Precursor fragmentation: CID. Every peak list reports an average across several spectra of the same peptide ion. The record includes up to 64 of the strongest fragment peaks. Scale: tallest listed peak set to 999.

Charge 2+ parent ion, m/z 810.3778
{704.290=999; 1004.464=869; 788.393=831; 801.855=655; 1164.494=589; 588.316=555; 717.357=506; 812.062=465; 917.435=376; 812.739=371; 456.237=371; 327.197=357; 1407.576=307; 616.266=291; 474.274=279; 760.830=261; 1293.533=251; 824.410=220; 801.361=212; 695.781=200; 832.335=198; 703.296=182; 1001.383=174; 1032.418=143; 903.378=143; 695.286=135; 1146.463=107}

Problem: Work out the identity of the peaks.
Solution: 474.274 [y3], 588.316 [y4], 717.357 [y5], 788.393 [y6], 917.435 [y7], 1004.464 [y8], 1164.494 [y9], 1293.533 [y10], 1407.576 [y11], 704.290 [y11 2+], 760.830 [y12 2+], 327.197 [b3], 456.237 [b4], 616.266 [b5], 703.296 [b6], 832.335 [b7], 903.378 [b8], 1032.418 [b9], 1146.463 [b10], 695.286 [y11-H2O 2+], 695.781 [y11-NH3 2+], 801.361 [precursor-H2O 2+], 801.855 [precursor-NH3 2+]

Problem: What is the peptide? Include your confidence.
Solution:
  VINEC[Carbamidomethyl]SEAENWLR | confident, 99%